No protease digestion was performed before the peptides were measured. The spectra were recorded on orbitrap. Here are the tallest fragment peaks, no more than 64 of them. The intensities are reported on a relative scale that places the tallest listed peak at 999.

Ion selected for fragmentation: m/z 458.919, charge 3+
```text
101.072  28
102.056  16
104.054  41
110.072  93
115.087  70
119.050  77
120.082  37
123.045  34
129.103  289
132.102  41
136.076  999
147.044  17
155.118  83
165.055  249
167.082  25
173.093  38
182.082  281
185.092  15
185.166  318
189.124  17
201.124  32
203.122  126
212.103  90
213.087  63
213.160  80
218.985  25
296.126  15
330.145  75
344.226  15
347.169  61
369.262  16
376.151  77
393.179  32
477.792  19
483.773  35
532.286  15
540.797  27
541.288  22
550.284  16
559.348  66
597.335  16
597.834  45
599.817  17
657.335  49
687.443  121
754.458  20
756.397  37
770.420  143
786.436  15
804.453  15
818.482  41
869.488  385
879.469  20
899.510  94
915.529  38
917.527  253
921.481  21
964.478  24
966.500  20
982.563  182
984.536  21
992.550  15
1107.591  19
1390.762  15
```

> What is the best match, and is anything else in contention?
LVQREKDLPNY
Match confidence: 99%

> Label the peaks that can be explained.
- imm(Q), 101.072
- imm(E), 102.056
- imm(Y), 136.076
- y_1, 182.082
- a_2, 185.166
- int PN, 212.103
- b_2, 213.160
- y_2, 296.126
- y_3-17, 376.151
- y_3, 393.179
- b_10^2, 597.335
- b_6, 754.458
- b_7, 869.488
- b_8, 982.563

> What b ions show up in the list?
b2, b6, b7, b8 and b10.

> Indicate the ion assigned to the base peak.
The ion observed at m/z 136.076 is imm(Y). It represents the immonium ion of tyrosine.